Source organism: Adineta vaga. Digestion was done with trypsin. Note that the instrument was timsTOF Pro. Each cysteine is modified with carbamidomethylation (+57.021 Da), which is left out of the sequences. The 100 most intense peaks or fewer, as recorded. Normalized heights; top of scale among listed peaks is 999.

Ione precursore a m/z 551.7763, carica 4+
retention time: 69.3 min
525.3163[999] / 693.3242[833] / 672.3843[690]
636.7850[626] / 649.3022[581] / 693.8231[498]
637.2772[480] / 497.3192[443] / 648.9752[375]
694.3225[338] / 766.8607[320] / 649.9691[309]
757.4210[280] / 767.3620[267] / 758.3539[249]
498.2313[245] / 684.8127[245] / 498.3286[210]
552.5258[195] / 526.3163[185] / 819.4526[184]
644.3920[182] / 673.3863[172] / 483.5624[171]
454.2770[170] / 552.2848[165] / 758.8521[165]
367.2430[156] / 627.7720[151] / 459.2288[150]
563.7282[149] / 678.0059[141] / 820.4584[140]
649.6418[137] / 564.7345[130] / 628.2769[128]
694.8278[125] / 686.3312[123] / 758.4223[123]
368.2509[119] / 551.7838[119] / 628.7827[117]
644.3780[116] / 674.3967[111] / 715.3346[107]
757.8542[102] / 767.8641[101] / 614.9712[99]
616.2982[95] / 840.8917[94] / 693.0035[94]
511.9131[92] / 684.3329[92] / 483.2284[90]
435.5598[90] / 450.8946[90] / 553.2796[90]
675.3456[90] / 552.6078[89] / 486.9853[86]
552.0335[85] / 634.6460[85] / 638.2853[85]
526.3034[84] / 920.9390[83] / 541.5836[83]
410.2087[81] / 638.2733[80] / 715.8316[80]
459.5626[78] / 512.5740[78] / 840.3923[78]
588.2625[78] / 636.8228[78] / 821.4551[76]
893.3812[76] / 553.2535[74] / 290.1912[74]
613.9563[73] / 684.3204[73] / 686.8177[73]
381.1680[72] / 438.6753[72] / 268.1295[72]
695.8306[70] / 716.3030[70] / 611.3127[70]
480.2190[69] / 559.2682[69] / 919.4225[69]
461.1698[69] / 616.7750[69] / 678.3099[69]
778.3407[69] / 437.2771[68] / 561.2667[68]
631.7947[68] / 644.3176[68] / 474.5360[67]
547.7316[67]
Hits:
  RPLSAFFLFSQDERPDIK, carrying a calcium ion in place of two protons (+37.947 Da) at an undetermined site	very likely, 90%
Fragment annotation: 367.2430 b3; 454.2770 b4; 497.3192 a5; 498.2313 int. ERPD; 525.3163 b5; 526.3163 b5 13C; 627.7720 y10-H2O++; 628.2769 y10-H2O++ 13C; 628.7827 y10-H2O++ 13C2; 636.7850 y10++; 644.3920 a6; 648.9752 b16+++; 672.3843 b6; 673.3863 b6 13C; 684.3204 y11-H2O++; 684.8127 y11-NH3++; 693.3242 y11++; 693.8231 y11++ 13C; 694.3225 y11++ 13C2; 694.8278 y11++ 13C3; 715.3346 b12-H2O++; 715.8316 b12-H2O++ 13C; 757.4210 y6; 757.8542 y12-H2O++; 758.3539 y12-NH3++; 758.4223 y6 13C; 758.8521 y12-NH3++ 13C; 766.8607 y12++; 767.3620 y12++ 13C; 767.8641 y12++ 13C2; 819.4526 b7; 820.4584 b7 13C; 821.4551 b7 13C2; 840.3923 y13++; 840.8917 y13++ 13C; 893.3812 y7-NH3; 919.4225 y15++